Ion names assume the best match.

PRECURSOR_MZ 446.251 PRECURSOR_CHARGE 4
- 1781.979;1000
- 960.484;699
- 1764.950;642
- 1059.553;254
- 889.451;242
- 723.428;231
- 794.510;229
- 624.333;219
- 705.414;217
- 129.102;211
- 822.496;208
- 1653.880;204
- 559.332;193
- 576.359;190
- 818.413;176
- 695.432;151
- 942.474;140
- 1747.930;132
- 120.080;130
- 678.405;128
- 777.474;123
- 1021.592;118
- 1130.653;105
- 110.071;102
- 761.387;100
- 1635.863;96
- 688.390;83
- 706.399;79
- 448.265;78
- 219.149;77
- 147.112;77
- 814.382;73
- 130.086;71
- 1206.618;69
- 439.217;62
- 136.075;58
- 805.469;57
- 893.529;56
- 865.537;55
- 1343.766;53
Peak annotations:
* 110.071 = immonium H
* 120.080 = immonium F
* 129.102 = y1-H2O
* 130.086 = y1-NH3
* 136.075 = immonium Y
* 147.112 = y1
* 439.217 = y3
* 448.265 = b3
* 559.332 = b4-NH3
* 576.359 = b4
* 624.333 = y5
* 695.432 = a5
* 705.414 = b5-H2O
* 706.399 = b5-NH3
* 723.428 = b5
* 761.387 = y6
* 805.469 = b6-NH3
* 818.413 = y7
* 822.496 = b6
* 865.537 = a7
* 889.451 = y8
* 893.529 = b7
* 942.474 = y9-H2O
* 960.484 = y9
* 1021.592 = b9
* 1059.553 = y10
* 1206.618 = y11
* 1343.766 = b12
* 1635.863 = b14
* 1653.880 = y14
* 1781.979 = prec
Candidate peptides:
1) KRYKFVAAGHGKYEK, 0.99
Molecular formula: C83H128N24O20
Calculated monoisotopic mass: 1780.9737 Da
Intensity explained: 78%
Bonds covered: 11 of 14
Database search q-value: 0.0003
Source protein: Lymphocyte specific protein 1 (LSP1, A0AAA9S939)
Residues: 511-525
Protein's organism: Bos taurus
Residues whose order the peaks leave open: R2-Y3, G11-K12, Y13-E14

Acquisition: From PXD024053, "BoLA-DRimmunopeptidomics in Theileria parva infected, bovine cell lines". Taxonomy: Bos taurus. The peptides went into the measurement without being digested by a protease.